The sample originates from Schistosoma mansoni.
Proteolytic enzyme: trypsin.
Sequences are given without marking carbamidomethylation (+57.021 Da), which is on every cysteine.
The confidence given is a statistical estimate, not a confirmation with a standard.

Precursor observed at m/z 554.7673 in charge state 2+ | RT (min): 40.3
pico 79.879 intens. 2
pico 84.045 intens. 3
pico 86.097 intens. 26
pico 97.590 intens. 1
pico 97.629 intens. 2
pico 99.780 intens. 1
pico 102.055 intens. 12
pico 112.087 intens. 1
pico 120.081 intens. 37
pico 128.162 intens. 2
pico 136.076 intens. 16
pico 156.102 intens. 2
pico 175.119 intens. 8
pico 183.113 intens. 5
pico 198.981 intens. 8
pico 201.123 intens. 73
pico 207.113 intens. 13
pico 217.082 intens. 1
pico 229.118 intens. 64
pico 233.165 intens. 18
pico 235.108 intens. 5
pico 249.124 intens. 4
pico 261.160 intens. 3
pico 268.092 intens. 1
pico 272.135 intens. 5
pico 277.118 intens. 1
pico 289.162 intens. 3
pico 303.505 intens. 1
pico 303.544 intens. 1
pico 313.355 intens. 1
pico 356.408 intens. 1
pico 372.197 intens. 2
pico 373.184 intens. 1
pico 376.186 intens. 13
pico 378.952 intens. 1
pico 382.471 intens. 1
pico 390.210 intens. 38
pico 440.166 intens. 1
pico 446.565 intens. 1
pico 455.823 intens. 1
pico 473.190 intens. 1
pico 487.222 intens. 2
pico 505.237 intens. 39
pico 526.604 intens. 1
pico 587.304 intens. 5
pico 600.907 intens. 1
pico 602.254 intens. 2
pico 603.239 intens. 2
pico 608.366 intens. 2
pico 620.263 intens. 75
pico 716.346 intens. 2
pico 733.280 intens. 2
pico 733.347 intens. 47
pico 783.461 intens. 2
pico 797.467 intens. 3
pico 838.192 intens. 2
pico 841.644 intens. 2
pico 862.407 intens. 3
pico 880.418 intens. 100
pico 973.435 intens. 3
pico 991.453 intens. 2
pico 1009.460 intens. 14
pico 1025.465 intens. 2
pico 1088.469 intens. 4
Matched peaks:
y1 175.119
y2 289.162
y3 390.210
y4 505.237
y5 620.263
y6 733.347
y7 880.418
y8 1009.460
b2 229.118
b3 376.186
y2-17 272.135
y3-18 372.197
y3-17 373.184
y4-18 487.222
y5-18 602.254
y5-17 603.239
y7-18 862.407
y8-18 991.453
a2 201.123
internal DT 217.082
internal FL-28 233.165
internal EF-28 249.124
internal FL 261.160
internal EF 277.118
imm(E-18) 84.045
imm(L/I) 86.097
imm(E) 102.055
imm(R-17) 112.087
imm(F) 120.081
Candidate: VEFLDDTNR - confident
Calculated monoisotopic mass: 1107.5197 Da
Share of listed intensity explained: 85%
Backbone bonds with an ion: 8 of 8
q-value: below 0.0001
From protein: Small ribosomal subunit protein eS28 (c5016_g1_i1, A0A146MGD5)
Location: 31-39
Organism: Schistosoma mansoni
Residues the ladder does not order: none